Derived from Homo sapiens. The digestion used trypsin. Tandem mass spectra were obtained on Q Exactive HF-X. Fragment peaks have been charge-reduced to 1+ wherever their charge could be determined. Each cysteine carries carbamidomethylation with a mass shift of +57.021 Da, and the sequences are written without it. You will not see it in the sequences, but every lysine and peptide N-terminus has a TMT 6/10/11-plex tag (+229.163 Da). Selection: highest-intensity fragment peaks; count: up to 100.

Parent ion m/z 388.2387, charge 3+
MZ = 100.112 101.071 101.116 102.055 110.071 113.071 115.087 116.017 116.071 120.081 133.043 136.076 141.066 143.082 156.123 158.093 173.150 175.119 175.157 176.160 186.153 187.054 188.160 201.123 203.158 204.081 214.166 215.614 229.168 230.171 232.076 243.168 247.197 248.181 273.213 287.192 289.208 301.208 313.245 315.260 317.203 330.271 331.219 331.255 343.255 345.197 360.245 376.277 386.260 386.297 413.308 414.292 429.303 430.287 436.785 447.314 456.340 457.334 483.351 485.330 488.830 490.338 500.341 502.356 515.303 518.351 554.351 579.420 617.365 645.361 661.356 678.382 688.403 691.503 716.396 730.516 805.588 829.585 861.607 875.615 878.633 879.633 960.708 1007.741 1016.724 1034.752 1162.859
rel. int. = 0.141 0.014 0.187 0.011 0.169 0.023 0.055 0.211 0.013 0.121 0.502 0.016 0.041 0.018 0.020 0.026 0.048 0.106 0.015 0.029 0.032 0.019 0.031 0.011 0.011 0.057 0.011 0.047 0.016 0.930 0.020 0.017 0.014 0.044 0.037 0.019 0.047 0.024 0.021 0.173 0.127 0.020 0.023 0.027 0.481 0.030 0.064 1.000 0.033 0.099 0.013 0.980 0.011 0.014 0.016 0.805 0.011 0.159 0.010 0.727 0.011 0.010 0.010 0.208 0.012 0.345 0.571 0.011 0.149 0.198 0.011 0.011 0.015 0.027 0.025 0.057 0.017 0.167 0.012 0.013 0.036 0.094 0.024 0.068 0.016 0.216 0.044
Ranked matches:
1) LAACAAK [99%]
Mods: only the fixed ones; Calculated monoisotopic mass: 1161.6946 Da; Error: -0.2 ppm; Intensity explained: 65%; Bonds covered: 6 of 6; Protein: Protein PRRC2B (PRRC2B, Q5JSZ5); Position in protein: 522-528; Measured neutral mass: 1161.694 Da; Order taken from the database: none
Fragment matches:
internal AA-CO	115.087
Imm-C(cam)	133.043
internal AA	143.082
internal AC-CO	204.081
whole tag	230.171
internal AC	232.076
a1+	315.260
b1+	343.255
y1+	376.277
a2+	386.297
b2+	414.292
y2-H2O+	429.303
y2-NH3+	430.287
y2+	447.314
a3+	457.334
b3+	485.330
y3-H2O+	500.341
y3+	518.351
a4+	617.365
b4+	645.361
y4-NH3+	661.356
y4+	678.382
a5+	688.403
b5+	716.396